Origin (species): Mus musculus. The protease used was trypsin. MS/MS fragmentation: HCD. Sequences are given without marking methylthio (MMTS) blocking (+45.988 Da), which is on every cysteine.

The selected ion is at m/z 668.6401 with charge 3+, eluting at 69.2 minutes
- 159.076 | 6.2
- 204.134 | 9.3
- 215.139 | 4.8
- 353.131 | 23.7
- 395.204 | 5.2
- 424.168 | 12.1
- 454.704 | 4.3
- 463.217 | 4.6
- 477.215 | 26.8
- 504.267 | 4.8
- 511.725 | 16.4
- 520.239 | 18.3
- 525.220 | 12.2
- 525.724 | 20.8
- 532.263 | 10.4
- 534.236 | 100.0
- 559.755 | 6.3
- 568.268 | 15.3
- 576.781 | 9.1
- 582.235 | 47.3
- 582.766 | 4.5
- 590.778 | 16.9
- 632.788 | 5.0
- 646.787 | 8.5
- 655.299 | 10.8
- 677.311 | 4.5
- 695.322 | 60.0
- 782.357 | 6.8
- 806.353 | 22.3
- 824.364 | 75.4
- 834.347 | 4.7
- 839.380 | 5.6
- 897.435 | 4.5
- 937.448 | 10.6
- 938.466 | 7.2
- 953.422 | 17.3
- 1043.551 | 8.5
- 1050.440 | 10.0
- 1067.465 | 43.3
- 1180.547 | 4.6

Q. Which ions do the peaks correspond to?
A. y2 +GK at 204.134, y3 +C at 353.131, y4 +A at 424.168, y5 +T at 525.220, y6 +G at 582.235, y8 +EL at 824.364, y9 +I at 937.448, b2 +TG at 159.076, b4 +VH at 395.204, b5 +H at 532.263, b6 +Y at 695.322, b7 +S at 782.357, b8 +G at 839.380, b9 +N at 953.422, b9 2+ at 477.215, b10 +N at 1067.465, b10 2+ at 534.236, b11 +I at 1180.547, b11 2+ at 590.778, b12 2+ +E at 655.299, y8-H2O at 806.353, b6-H2O at 677.311, b10-NH3 at 1050.440, b10-NH3 2+ at 525.724, b12-NH3 2+ at 646.787, a5 at 504.267

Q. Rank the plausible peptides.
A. TGVHHYSGNNIELGTACGK
How sure: 99%